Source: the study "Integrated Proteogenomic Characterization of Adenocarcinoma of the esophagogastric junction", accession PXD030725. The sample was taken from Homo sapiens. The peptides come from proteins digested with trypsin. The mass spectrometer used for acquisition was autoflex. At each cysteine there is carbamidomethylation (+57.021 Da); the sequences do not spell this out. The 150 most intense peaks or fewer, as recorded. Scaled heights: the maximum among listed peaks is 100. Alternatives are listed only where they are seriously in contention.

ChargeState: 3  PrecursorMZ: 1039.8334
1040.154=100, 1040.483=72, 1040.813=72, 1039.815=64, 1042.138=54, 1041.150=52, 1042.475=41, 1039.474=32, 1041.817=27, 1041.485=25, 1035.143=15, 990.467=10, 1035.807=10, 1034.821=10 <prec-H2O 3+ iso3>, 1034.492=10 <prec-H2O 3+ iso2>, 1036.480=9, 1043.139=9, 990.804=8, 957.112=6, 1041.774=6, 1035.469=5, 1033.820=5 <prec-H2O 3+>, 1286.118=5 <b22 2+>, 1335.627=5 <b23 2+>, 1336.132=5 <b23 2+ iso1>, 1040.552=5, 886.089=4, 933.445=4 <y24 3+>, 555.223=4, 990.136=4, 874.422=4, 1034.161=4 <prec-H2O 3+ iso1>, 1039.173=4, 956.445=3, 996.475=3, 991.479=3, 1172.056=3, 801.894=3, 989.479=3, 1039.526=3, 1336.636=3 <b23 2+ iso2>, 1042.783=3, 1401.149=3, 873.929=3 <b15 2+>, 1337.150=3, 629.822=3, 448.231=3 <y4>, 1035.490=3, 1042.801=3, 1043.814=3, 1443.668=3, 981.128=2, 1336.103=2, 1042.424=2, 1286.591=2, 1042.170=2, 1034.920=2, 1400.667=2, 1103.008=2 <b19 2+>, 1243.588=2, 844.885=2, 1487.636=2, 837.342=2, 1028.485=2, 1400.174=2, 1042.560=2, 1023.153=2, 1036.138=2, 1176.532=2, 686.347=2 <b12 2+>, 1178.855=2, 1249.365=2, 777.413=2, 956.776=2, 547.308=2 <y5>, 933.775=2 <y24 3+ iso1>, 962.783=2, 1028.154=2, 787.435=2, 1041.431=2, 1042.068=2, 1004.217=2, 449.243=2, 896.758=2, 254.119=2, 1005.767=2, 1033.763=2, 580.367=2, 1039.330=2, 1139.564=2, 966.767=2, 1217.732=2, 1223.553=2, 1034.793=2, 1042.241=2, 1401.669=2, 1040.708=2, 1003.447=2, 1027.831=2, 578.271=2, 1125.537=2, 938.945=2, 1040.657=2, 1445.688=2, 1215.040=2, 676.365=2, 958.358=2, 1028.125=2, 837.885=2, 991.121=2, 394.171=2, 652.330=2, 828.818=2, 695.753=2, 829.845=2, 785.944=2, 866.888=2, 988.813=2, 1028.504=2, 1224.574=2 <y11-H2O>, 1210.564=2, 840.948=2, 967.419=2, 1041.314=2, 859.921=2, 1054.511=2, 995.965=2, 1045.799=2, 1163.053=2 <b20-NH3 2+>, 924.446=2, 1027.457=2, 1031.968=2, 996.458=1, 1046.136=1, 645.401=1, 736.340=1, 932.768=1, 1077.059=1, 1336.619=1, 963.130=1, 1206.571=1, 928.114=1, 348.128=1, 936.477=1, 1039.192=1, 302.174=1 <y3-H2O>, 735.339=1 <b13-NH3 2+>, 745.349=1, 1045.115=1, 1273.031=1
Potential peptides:
  YGVKPHDIFEANDLFENTNHTQVQSTL: very low, 35%
  anything else: moderate, 65%